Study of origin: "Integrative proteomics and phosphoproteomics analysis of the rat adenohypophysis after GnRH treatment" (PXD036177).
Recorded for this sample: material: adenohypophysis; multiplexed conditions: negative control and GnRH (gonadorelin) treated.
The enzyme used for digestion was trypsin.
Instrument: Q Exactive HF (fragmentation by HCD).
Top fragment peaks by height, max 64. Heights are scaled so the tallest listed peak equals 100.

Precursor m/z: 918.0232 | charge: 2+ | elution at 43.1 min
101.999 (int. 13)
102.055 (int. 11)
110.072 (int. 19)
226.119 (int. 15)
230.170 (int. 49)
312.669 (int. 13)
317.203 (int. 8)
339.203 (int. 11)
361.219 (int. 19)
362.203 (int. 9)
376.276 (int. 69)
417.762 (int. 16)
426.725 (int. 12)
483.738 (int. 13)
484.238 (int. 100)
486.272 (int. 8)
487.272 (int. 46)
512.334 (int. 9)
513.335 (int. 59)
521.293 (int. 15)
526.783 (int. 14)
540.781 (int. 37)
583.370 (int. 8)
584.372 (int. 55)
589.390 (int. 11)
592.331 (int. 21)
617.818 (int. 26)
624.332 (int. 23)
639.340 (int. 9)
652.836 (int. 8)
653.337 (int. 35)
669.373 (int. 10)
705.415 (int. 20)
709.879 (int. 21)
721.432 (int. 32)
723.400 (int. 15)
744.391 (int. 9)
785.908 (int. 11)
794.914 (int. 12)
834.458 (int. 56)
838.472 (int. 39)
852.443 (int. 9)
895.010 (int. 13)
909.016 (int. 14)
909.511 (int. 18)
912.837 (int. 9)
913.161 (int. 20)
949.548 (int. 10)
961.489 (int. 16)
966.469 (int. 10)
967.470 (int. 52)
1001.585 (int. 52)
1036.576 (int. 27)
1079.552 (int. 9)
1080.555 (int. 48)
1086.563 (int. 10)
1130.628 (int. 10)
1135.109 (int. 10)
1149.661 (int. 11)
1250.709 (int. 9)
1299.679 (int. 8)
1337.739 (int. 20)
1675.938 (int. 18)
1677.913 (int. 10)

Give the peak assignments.
ion	m/z
Imm-E	102.06
cleaved tag	230.17
b1	317.20
y1	376.28
b3	521.29
y3	589.39
b4	592.33
b5	705.42
b6	834.46
p-H2O++	909.02
p-NH3++	909.51
y7	1001.59
y8	1130.63

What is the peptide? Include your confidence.
[TMT6plex]-SGFALEPSVENVK[TMT6plex]
Certainty: secure

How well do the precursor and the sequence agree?
The calculated m/z equals 918.0194; accordingly, the error equals +4.2 ppm.